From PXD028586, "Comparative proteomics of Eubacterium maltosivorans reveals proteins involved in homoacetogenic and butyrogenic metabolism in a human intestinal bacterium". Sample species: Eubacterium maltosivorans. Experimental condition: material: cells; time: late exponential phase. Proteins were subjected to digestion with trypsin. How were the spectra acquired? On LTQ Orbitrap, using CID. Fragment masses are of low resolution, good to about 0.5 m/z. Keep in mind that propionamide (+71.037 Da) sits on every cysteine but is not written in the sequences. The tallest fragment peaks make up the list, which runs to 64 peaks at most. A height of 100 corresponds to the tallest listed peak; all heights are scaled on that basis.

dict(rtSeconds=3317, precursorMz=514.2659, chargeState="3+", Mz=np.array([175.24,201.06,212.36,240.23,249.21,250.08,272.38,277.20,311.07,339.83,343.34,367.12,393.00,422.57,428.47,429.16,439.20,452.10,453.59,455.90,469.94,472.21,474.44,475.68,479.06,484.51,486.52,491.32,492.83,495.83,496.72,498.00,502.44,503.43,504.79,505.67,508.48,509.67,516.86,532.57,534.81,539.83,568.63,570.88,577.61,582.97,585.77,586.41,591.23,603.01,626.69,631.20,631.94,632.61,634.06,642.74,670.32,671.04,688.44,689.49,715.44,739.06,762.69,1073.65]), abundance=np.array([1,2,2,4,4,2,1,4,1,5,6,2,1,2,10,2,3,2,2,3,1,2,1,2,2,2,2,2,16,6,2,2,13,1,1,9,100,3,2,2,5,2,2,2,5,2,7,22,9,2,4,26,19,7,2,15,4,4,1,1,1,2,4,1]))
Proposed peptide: QEIWERENIAPR, 99%
Mods: none; Elemental formula: C67H105N21O21; Monoisotopic mass: 1539.7794 Da; Intensity explained: 43%; Source protein: Carbon monoxide dehydrogenase (cooS, A0A4P9CC47); Taxon: Eubacterium maltosivorans; Neutral mass: 1539.776 Da
Ions assigned:
- b2-H2O, 240.23
- y7++, 428.47
- y4-NH3, 439.20
- y8++, 492.83
- precursor-H2O+++, 508.48
- y9++, 585.77
- b9-H2O++ or b9-NH3++, 591.23
- y10++, 642.74